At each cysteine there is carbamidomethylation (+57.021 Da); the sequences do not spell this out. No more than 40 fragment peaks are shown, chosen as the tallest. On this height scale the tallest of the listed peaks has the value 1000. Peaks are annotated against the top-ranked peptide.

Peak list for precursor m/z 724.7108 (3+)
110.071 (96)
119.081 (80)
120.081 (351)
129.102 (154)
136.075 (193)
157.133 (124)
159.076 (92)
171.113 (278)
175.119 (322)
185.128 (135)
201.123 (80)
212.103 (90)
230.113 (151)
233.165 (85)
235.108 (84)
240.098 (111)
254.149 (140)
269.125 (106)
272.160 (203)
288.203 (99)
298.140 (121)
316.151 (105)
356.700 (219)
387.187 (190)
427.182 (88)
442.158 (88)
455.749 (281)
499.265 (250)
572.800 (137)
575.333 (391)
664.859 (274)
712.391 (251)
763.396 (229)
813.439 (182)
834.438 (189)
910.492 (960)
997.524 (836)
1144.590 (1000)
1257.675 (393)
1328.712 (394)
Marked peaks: 175.119: y1 +R; 288.203: y2 +I; 575.333: y5 +GMV; 712.391: y6 +H; 356.700: y6++; 813.439: y7 +T; 910.492: y8 +P; 455.749: y8++; 997.524: y9 +S; 499.265: y9++; 1144.590: y10 +F; 572.800: y10++; 1257.675: y11 +I; 1328.712: y12 +A; 664.859: y12++; 171.113: b2 +IG; 272.160: b3 +T; 254.149: b3-H2O; 157.133: int IA-CO; 159.076: int GT; 185.128: int IA; 201.123: int SI; 235.108: int FS; 298.140: int DSI-H2O; 316.151: int DSI; 387.187: int DSIA; 110.071: imm(H); 120.081: imm(F)
Putative peptide: IGTQ[Deamidated]QDSIAIFSPTHGMVIR, 0.40; or IGTQQ[Deamidated]DSIAIFSPTHGMVIR, 0.30; or IGTQQDSIAIFSPTHGMVIR at M+1, 0.25
Taxon: Homo sapiens
Neutral mass: 2171.111 Da

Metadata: The sample was sourced from Homo sapiens. Recorded for this sample: clinical group: histologically normal; time: adult; material: platelets; extract: SDS-PAGE gel protein fractionation; method: gel fractionation, LTQ Orbitrap Elite; fraction: 09. The proteins underwent trypsin digestion. Fragmentation by HCD.